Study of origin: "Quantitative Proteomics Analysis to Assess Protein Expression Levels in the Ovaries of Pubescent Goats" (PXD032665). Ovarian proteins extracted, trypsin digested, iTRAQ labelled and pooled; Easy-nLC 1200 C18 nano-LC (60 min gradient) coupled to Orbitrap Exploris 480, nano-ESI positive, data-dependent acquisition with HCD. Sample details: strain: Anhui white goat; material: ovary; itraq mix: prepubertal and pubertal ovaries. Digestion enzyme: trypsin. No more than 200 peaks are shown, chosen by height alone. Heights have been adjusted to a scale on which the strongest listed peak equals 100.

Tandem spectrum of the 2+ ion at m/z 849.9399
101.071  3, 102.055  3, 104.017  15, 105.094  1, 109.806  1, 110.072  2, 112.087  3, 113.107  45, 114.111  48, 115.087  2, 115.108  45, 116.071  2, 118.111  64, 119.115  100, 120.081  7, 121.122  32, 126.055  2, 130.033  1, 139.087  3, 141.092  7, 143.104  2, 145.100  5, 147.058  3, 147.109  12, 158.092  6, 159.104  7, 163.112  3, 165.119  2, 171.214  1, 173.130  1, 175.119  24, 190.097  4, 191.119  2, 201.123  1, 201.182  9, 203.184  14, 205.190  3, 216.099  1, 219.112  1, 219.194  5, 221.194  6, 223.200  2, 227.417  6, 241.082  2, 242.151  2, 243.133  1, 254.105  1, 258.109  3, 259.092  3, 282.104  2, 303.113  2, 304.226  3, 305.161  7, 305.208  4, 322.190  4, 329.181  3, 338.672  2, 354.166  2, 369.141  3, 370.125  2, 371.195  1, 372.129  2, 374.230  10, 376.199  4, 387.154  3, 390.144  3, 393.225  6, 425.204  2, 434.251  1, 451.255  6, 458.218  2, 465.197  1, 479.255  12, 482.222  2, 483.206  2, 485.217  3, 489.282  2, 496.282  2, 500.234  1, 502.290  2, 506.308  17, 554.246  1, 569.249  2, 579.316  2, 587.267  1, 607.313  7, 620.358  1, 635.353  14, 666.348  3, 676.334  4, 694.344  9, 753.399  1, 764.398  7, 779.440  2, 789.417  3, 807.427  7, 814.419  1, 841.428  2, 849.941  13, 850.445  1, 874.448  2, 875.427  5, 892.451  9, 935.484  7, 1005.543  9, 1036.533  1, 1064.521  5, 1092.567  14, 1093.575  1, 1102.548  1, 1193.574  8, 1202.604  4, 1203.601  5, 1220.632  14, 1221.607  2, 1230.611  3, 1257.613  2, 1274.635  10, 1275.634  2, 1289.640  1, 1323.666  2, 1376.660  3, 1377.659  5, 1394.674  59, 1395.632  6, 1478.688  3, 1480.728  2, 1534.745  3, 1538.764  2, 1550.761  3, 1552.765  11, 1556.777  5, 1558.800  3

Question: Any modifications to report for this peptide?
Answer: Yes. Reportable: an iTRAQ 8-plex tag on the N-terminus and propionamide on C1.

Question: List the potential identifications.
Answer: (itraq8)-C(pam)QSLQEELAFR 90%

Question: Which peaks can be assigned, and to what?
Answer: y1+ (175.119), y2+ (322.190), y3+ (393.225), y4+ (506.308), y5+ (635.353), y6+ (764.398), y7+ (892.451), y8+ (1005.543), y9+ (1092.567), y10+ (1220.632), b1+ (479.255), b2+ (607.313), b3+ (694.344), b4+ (807.427), b5+ (935.484), b6+ (1064.521), b7+ (1193.574), y1-NH3+ (158.092), y2-NH3+ (305.161), y3-NH3+ (376.199), y4-NH3+ (489.282), y7-H2O+ (874.448), y7-NH3+ (875.427), y10-H2O+ (1202.604), y10-NH3+ (1203.601), b3-H2O+ (676.334), b4-H2O+ (789.417), b8-NH3+ (1289.640), a1+ (451.255), a2+ (579.316), a3+ (666.348), a4+ (779.440), a6+ (1036.533), precursor-NH3++ (841.428), precursor++ (849.941), internal SL-CO (173.130), internal AF-CO (191.119), internal SL (201.123), internal QS (216.099), internal AF (219.112), internal EE-H2O (241.082), internal LQ (242.151), internal EL (243.133), internal QE (258.109), internal EE (259.092), internal QSL (329.181), internal QEE-H2O (369.141), internal LQE (371.195), internal QEE (387.154), internal LQEE (500.234), Imm-Q (101.071), Imm-E (102.055), Imm-R-NH3 (112.087), tag reporter (113.107), tag reporter (114.111), tag reporter (115.108), tag reporter (118.111), tag reporter (119.115), tag reporter (121.122), precursor++ M+1 (850.445), y9+ M+1 (1093.575)